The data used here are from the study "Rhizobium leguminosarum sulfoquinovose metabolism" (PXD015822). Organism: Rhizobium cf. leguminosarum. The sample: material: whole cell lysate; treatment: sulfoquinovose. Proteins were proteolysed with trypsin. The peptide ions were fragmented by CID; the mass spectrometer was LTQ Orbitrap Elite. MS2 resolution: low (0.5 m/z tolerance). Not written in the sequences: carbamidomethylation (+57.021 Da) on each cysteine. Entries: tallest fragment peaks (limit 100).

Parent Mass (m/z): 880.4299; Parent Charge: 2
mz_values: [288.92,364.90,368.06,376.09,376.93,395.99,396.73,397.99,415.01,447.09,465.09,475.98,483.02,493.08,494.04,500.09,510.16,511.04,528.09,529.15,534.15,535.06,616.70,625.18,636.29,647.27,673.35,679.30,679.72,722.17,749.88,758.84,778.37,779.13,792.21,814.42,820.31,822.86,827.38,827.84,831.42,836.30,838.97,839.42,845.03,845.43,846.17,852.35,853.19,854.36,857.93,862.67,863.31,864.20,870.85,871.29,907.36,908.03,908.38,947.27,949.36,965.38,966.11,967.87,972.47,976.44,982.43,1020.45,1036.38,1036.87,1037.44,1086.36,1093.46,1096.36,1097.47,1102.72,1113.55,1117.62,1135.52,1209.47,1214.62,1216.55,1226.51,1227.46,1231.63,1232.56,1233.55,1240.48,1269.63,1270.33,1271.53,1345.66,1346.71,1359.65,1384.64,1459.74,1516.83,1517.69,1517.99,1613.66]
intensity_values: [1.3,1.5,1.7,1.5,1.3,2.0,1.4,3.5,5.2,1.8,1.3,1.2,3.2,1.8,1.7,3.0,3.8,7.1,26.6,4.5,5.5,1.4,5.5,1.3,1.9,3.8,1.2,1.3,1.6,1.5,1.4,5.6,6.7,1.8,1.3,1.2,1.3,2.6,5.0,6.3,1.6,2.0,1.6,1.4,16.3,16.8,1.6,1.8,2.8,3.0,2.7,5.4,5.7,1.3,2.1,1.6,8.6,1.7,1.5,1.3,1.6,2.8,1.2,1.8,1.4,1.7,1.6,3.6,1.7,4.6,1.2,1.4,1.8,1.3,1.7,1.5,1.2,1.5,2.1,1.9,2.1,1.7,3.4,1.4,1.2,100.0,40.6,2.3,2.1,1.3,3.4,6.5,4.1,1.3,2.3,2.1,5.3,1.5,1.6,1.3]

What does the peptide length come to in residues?
Number of residues: 17.

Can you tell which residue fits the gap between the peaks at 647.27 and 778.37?
Observed 131.10, residue mass 131.04, matched to methionine (M).

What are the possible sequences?
DQGNLPDLEMLSASAAK
Probability: 0.99

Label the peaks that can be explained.
397.99: b4-NH3; 415.01: b4; 500.09: a5; 510.16: b5-H2O; 511.04: b5-NH3; 528.09: b5; 529.15: b5 isotope; 534.15: y6; 535.06: y6 isotope; 616.70: y12++; 647.27: y7; 758.84: y15++; 778.37: y8; 822.86: y16++; 836.30: b8-NH3; 853.19: b8; 907.36: y9; 965.38: b9-NH3; 1020.45: y10; 1135.52: y11; 1214.62: y12-H2O; 1226.51: b11; 1227.46: b11 isotope; 1232.56: y12; 1233.55: y12 isotope; 1345.66: y13; 1346.71: y13 isotope; 1384.64: b13; 1459.74: y14; 1516.83: y15; 1517.69: y15 isotope